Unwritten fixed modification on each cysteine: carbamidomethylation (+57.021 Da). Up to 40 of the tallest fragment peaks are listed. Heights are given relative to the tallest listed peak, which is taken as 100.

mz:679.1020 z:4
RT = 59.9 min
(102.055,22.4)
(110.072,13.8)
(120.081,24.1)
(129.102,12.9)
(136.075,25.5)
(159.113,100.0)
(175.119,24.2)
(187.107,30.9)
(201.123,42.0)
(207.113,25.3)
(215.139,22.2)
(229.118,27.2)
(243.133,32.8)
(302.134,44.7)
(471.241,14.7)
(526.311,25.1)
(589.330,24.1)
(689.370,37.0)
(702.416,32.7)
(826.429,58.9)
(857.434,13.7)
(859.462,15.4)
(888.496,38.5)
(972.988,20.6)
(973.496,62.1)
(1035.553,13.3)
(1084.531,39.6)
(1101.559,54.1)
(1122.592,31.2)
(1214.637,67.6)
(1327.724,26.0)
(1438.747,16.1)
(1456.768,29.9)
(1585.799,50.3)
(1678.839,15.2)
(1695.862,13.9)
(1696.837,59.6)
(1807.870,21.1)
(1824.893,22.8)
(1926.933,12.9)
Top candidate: SVDILELTEQEELLQFHYHTLR
Est. probability: 99%
Molecular formula: C122H189N31O39 | Monoisotopic mass: 2712.3759 Da | Precursor error: +1.1 ppm | Matched intensity: 80% | Source protein: Ryanodine receptor 2 (Ryr2, E9Q401) | Location: 1639-1660 | Precursor neutral mass: 2712.379 Da
Assignments:
- 102.055: immonium E
- 110.072: immonium H
- 120.081: immonium F
- 136.075: immonium Y
- 159.113: a2
- 175.119: y1
- 187.107: b2
- 201.123: internal-DI-28
- 215.139: internal-LT
- 229.118: internal-DI
- 243.133: internal-LE
- 302.134: b3
- 471.241: internal-DILE
- 526.311: y4
- 689.370: y5
- 826.429: y6
- 857.434: y13^2+
- 973.496: y7
- 1084.531: y8-17
- 1101.559: y8
- 1214.637: y9
- 1327.724: y10
- 1438.747: y11-18
- 1456.768: y11
- 1585.799: y12
- 1695.862: y13-18
- 1696.837: y13-17
- 1824.893: y14-18
- 1926.933: y15-17

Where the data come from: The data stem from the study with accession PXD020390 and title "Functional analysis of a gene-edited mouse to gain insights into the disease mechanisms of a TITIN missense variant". Biological source: Mus musculus. Heart proteins fractionated into myofilament and cytoplasmic fractions; digestion on S-Trap 96-well plates following the manufacturer's protocol; LC-MS/MS on a Q Exactive. The sample: material: heart. The peptides result from digestion with trypsin. MS/MS acquired on Q Exactive.